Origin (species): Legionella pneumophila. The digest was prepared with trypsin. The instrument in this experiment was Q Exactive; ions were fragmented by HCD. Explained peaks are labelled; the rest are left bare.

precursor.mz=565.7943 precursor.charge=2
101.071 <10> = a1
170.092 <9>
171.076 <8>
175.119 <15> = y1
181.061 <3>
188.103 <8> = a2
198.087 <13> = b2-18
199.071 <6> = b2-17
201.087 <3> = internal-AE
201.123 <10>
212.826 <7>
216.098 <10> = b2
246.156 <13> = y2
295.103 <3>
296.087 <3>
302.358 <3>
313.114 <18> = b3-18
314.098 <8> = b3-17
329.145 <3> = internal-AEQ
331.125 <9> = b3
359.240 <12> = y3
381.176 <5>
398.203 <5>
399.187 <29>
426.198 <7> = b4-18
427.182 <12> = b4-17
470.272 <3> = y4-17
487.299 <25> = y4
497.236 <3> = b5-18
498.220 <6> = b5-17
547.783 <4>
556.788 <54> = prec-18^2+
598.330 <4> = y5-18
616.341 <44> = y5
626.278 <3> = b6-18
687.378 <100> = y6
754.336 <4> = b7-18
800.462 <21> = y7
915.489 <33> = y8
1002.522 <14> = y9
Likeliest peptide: QSDIAEQIAR
Assignment confidence: very high, 99%
Chemical formula: C46H79N15O18
Calculated monoisotopic mass: 1129.5728 Da
Mass error: +1.1 ppm
Matched intensity: 84%
Bond coverage: 9 of 9
Residues the ladder does not order: none